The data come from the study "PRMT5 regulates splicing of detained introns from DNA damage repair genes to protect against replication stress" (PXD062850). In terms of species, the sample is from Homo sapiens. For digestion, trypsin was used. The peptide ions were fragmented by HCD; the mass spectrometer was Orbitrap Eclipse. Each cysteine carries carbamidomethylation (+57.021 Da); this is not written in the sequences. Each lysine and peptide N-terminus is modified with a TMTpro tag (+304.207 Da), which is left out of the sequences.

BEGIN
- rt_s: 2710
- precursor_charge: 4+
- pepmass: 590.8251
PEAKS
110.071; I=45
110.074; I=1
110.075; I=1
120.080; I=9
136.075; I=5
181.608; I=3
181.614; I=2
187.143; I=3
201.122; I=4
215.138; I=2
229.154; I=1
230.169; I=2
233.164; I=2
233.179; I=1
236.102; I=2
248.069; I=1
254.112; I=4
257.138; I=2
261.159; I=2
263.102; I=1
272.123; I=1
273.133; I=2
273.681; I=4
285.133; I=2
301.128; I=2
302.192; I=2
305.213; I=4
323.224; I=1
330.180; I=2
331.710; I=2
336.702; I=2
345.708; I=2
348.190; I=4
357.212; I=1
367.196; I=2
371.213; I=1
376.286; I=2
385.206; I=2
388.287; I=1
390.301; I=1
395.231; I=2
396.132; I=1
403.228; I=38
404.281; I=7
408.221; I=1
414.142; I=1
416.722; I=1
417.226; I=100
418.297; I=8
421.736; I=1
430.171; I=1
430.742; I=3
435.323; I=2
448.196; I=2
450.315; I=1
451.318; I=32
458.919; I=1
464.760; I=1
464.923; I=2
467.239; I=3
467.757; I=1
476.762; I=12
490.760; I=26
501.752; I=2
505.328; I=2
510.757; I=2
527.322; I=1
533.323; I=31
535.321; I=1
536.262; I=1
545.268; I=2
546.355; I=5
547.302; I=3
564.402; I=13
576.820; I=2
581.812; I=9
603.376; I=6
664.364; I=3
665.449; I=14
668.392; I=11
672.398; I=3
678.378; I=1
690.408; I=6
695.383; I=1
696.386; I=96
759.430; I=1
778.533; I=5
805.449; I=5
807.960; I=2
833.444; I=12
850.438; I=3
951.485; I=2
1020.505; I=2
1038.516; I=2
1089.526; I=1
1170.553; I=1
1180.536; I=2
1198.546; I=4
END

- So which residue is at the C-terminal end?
  The residue is lysine (K).

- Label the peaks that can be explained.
  451.318: y1 +K
564.402: y2 +L
665.449: y3 +T
778.533: y4 +I
418.297: b1 +L
546.355: b2 +Q
603.376: b3 +G
690.408: b4 +S
850.438: b5 +C
951.485: b6 +T
1038.516: b7 +S
1198.546: b8 +C
672.398: b4-H2O
1020.505: b7-H2O
1180.536: b8-H2O
390.301: a1
1170.553: a8
254.112: int PSS-H2O
272.123: int PSS
385.206: int PSSI
305.213: tag ion

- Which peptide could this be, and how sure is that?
  LQGSCTSCPSSIITLK
Probability: 0.99

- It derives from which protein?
  NFU1 iron-sulfur cluster scaffold homolog, mitochondrial (NFU1, Q9UMS0), residues 206 to 221.

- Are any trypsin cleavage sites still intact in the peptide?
  None were missed.

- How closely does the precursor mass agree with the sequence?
  Theory gives m/z 590.8257; the error is then -1.0 ppm.